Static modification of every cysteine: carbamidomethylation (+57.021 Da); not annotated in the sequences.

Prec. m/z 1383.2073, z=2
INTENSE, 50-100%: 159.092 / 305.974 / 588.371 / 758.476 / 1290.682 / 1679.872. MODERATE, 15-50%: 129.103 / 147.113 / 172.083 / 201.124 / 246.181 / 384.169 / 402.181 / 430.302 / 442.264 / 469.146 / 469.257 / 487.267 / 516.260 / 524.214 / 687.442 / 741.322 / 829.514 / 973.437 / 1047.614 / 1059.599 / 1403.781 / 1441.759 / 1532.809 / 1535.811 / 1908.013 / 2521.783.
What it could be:
* AGWSLEDVDIFEINEAFAAVSAAIVK (confident, 99%)
Modifications: none
Molecular formula: C127H193N29O40
Calculated mass: 2764.3960 Da
Matched intensity: 70%
Backbone bonds with an ion: 15 of 25
From protein: Acetyl-CoA acetyltransferase, cytosolic (ACAT2, Q9BWD1)
Protein positions: 308-333
Taxon: Homo sapiens
Precursor neutral mass: 2764.400 Da
Residues whose order the peaks leave open: A1-S4, L5-V8, N14-E15, A16-F17, S21-A22, A23-I24
Assignments: y1-H2O+ at 129.103, y1+ at 147.113, immonium W at 159.092, internal SL at 201.124, y2+ at 246.181, b4-H2O+ at 384.169, b4+ at 402.181, y4+ at 430.302, y6+ at 588.371, y7+ at 687.442, b7-H2O+ at 741.322, y8+ at 758.476, y9+ at 829.514, b9+ at 973.437, y11+ at 1047.614, y13+ at 1290.682, y14+ at 1403.781, y15+ at 1532.809, y16+ at 1679.872, y18+ at 1908.013

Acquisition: The material is from Homo sapiens. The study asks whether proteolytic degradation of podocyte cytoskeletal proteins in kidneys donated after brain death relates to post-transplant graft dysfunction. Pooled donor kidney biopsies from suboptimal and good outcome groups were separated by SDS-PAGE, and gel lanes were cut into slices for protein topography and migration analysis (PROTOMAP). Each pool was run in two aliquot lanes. The sample: run type: fraction series; material: kidney cortex biopsy, pooled; fraction: gel slice 15. Proteins were cut into peptides with trypsin. Instrument used: Q Exactive HF.